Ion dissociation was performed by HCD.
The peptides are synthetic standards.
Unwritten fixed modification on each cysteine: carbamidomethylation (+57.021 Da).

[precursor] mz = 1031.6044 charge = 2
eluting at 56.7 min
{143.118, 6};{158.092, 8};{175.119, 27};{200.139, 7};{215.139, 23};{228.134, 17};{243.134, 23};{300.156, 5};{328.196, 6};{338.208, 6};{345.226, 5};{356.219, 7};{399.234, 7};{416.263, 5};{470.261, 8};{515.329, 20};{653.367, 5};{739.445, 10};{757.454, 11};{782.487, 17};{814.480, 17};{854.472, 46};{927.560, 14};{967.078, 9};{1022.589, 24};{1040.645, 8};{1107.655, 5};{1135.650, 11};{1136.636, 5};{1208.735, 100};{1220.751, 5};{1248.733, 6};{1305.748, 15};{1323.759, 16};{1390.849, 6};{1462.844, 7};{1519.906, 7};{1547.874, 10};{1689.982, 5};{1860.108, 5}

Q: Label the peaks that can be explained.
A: y1 at 175.119; y3 at 345.226; y4 at 416.263; y5 at 515.329; y7 at 757.454; y8 at 814.480; y9 at 927.560; y10 at 1040.645; y12 at 1208.735; y13 at 1323.759; y18(2+) at 967.078; b2 at 243.134; b3 at 356.219; b4 at 470.261; b6 at 739.445; b7 at 854.472; b10 at 1135.650; b11 at 1248.733; b12 at 1305.748; b14 at 1547.874; y1-NH3 at 158.092; y3-NH3 at 328.196; y4-NH3 at 399.234; y14-NH3 at 1462.844; y16-NH3 at 1689.982; b3-H2O at 338.208; a2 at 215.139; a10 at 1107.655; precursor-H2O(2+) at 1022.589; int(LN-CO) at 200.139; int(LN) at 228.134; int(GLE) at 300.156

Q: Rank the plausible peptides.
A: ELLNLRDPALLGLEVAGLR
Confidence: 99%

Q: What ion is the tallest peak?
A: Identity of m/z 1208.735: y12 - the last 12 residues (PALLGLEVAGLR), charge 1+.

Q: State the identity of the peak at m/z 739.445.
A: m/z 739.445 is labelled b6, which refers to the first 6 residues (ELLNLR), charge 1+.

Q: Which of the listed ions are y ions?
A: y1, y3, y4, y5, y7, y8, y9, y10, y12, y13 and y18.

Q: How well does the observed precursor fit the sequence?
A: theoretical_mz=1031.6046; error=-0.2 ppm.